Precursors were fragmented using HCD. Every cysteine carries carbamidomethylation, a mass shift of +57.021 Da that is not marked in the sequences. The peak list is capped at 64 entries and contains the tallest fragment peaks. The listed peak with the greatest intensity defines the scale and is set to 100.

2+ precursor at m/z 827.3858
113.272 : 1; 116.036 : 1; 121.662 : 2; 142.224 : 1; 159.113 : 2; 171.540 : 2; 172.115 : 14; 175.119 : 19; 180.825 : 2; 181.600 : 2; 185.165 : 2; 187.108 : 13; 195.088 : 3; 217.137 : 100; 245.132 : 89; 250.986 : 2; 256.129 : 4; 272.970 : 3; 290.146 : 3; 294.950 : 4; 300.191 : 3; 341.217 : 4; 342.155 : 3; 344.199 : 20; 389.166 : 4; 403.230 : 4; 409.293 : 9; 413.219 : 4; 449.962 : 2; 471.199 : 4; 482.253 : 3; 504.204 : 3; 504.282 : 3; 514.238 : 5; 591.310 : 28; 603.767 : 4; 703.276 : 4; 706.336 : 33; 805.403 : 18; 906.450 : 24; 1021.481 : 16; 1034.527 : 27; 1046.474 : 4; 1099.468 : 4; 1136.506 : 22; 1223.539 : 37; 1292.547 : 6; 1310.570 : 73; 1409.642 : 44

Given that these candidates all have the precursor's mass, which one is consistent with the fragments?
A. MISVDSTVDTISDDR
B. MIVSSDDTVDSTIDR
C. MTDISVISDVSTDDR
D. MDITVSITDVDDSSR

MIVSSDDTVDSTIDR, option B. b and y ion matches: 7 for A, 15 for B, 2 for C and 1 for D.

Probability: 99%
Labelled peaks:
159.113 → internal-VS-CO
175.119 → y1
187.108 → internal-VS
217.137 → a2
245.132 → b2
290.146 → y2
300.191 → internal-IVS
344.199 → b3
389.166 → internal-VSSD
403.230 → y3
413.219 → b4-H2O
504.282 → y4
591.310 → y5
706.336 → y6
805.403 → y7
906.450 → y8
1021.481 → y9
1136.506 → y10
1223.539 → y11
1310.570 → y12
1409.642 → y13